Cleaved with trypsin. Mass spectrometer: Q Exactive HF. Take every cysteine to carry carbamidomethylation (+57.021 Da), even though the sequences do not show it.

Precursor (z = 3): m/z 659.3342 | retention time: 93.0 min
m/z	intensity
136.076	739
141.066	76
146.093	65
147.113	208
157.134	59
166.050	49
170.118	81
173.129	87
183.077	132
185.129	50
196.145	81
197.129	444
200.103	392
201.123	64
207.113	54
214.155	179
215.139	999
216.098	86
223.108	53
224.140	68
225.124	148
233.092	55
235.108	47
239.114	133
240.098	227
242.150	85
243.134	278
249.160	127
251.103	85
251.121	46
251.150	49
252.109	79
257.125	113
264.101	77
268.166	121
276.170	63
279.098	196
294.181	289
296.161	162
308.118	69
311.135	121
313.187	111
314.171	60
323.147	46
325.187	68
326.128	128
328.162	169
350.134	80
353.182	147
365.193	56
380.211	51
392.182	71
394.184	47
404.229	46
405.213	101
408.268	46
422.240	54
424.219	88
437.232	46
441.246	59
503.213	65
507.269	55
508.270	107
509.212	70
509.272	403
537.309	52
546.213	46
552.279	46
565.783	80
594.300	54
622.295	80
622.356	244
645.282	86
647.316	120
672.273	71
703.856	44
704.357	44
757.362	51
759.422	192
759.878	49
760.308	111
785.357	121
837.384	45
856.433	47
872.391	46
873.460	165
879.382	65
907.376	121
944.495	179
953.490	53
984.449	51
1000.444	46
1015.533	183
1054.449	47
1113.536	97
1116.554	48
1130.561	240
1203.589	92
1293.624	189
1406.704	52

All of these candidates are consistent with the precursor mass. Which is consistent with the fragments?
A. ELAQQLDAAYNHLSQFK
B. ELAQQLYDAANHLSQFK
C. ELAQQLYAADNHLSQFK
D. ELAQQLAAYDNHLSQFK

Answer: B

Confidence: 0.99
Matched peaks: imm. Y 136.076, y1 147.113, int LA-CO 157.134, int LS-CO 173.129, int LA 185.129, int AQ 200.103, int LS 201.123, int QL-CO 214.155, a2 215.139, int SQ 216.098, b2-H2O 225.124, int QL 242.150, b2 243.134, int YD-CO 251.103, int HL 251.150, int NH 252.109, int QQ 257.125, y2-H2O 276.170, int YD 279.098, y2 294.181, b3-H2O 296.161, int LAQ 313.187, b3 314.171, int ANH 323.147, int AQQ 328.162, int YDA 350.134, int NHL 365.193, y6^2 380.211, int LYD 392.182, int AANH 394.184, y3-H2O 404.229, y3-NH3 405.213, y3 422.240, b4-H2O 424.219, y7^2 437.232, int LAQQ 441.246, y9^2 508.270, y4 509.272, b5-H2O 552.279, y10^2 565.783, y5 622.356, y11^2 647.316, y12^2 703.856, y12^2+i 704.357, y6 759.422, y7-NH3 856.433, y7 873.460, y8 944.495, y9 1015.533, y10-NH3 1113.536, y10 1130.561, y11 1293.624, y12 1406.704